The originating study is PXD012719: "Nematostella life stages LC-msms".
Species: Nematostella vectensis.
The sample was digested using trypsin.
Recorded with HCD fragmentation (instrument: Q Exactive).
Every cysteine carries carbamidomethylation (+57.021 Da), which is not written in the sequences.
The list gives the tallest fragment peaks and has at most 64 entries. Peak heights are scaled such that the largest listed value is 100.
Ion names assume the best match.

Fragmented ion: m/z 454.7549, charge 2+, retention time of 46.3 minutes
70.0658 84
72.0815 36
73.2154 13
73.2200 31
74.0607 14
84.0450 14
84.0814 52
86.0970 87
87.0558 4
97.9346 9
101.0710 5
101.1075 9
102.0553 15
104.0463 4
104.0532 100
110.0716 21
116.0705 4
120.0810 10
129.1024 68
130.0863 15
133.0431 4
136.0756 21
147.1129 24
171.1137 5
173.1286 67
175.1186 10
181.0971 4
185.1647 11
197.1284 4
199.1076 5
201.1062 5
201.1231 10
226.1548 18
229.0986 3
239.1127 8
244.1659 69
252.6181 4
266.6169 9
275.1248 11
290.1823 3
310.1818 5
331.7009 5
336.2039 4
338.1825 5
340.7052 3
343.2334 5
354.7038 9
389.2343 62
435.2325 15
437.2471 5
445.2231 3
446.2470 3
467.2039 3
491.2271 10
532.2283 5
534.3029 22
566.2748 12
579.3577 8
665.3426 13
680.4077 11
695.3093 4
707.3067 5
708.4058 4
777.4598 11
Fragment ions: {"y1 +K": 147.1129, "y2 +P": 244.1659, "y3 +V": 343.2334, "y5 +HV": 579.3577, "y5^2": 290.1823, "y6 +T": 680.4077, "y6^2": 340.7052, "y7 +P": 777.4598, "y7^2": 389.2343, "b2 +MP": 229.0986, "b4 +TH": 467.2039, "b5 +V": 566.2748, "b6 +V": 665.3426, "y1-H2O": 129.1024, "y1-NH3": 130.0863, "y2-H2O": 226.1548, "y6-H2O^2": 331.7009, "a2": 201.1062, "parent-NH3^2": 446.2470, "int(PT-CO)": 171.1137, "int(PT-H2O)": 181.0971, "int(VP)": 197.1284, "int(PT)": 199.1076, "int(TH)": 239.1127, "int(HVV)": 336.2039, "int(THV)": 338.1825, "int(PTHV)": 435.2325, "int(THVV)": 437.2471, "int(PTHVV)": 534.3029, "P immonium": 70.0658, "V immonium": 72.0815, "T immonium": 74.0607, "K-NH3 immonium": 84.0814, "K immonium": 101.1075, "M immonium": 104.0532, "H immonium": 110.0716}
Leading candidate: MPTHVVPK [99%]
Modified residues: none
Formula: C41H69N11O10S
Theoretical neutral mass: 907.4950 Da
Error: +0.3 ppm
Explained intensity: 66%
Bond coverage: 7 of 7
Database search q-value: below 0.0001
Neutral mass: 907.495 Da